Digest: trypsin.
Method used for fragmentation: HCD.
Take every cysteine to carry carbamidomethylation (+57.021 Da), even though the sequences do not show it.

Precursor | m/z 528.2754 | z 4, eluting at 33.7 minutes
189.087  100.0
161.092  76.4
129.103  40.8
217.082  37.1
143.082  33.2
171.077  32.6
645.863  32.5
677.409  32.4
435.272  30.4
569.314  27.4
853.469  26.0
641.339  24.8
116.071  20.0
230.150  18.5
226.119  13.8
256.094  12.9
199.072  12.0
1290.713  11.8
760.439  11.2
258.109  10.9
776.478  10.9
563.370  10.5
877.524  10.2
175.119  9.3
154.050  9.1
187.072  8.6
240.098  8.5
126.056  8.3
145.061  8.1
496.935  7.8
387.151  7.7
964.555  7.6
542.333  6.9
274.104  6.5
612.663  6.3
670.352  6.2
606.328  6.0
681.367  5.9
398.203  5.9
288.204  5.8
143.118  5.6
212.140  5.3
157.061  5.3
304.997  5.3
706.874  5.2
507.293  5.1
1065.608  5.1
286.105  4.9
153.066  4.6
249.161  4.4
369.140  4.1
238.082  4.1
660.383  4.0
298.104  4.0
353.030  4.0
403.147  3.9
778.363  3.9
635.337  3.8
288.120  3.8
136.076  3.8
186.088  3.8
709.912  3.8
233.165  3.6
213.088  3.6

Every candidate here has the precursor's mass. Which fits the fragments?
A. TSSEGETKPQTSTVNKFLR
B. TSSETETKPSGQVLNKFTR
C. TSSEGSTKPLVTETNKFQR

Candidate A. Per candidate, the matched b and y ions number 19 for A, 7 for B and 7 for C.

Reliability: confident
Peak annotations: b2 at 189.087, a2 at 161.092, int SE at 217.082, b2-H2O at 171.077, y11^2 at 645.863, y5 at 677.409, y3 at 435.272, y15^3 at 569.314, y15^2 at 853.469, y17^3 at 641.339, int TK at 230.150, int PQ at 226.119, int SEG-H2O at 256.094, int SE-H2O at 199.072, y11 at 1290.713, y13^2 at 760.439, b3-H2O at 258.109, y6 at 776.478, y4 at 563.370, y7 at 877.524, y1 at 175.119, int EG at 187.072, b4-H2O at 387.151, y8 at 964.555, int SEG at 274.104, y18^3 at 670.352, y2 at 288.204, int TK-H2O at 212.140, y13^3 at 507.293, y9 at 1065.608, y5-NH3 at 660.383, int SEGE at 403.147, int GET at 288.120, y12^2 at 709.912